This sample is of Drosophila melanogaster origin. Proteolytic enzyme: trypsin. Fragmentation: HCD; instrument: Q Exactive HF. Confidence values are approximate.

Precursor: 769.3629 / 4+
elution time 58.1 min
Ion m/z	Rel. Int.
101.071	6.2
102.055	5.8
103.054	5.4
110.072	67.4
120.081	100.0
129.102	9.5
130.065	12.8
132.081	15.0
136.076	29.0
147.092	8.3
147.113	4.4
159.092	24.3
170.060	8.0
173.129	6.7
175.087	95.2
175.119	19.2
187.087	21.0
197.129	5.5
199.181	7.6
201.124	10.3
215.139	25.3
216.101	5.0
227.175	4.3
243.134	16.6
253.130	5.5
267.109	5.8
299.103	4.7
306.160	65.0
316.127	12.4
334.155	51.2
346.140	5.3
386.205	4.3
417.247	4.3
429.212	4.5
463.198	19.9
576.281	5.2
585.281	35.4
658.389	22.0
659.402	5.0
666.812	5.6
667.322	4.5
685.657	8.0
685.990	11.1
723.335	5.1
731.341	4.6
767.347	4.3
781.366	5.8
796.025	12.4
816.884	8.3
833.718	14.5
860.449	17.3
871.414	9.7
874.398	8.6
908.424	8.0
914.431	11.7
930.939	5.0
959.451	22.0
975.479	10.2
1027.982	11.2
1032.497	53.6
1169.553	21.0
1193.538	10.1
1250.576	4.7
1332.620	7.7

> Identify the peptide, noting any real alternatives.
FWEIISDEHGIDATGAYHGDSDLQLER 99%

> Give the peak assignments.
immonium F 120.08, immonium H 110.07, a2 306.16, y9 1032.50, b2 334.16, y10^2 585.28, immonium Y 136.08, int EI-CO 215.14, immonium W 159.09, y18^2 959.45, y5 658.39, y10 1169.55, b3 463.20, y1 175.12, y7 860.45, int EI 243.13, y23^3 833.72, y22^3 796.03, int WE 316.13, y25^3 914.43, y19^2 1027.98, y19^3 isotope 685.99, int IS 201.12, y8 975.48, y22^2 1193.54, y24^3 871.41, y16^2 874.40, y15^2 816.88, y19^3 685.66, y11 1332.62, int II-CO 199.18, int IS-CO 173.13, immonium Q 101.07, y14^2 781.37, immonium E 102.06, int EH 267.11, y11^2 666.81, b4 576.28, y17^2 930.94, int WEI 429.21, y3 417.25, int II 227.18

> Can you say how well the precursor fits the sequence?
Against the calculated m/z of 769.3586, the error is +5.6 ppm.

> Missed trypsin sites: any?
Zero.

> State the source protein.
Tubulin beta-1 chain (betaTub56D, Q24560), residues 20 to 46 (shared; other genes: 1).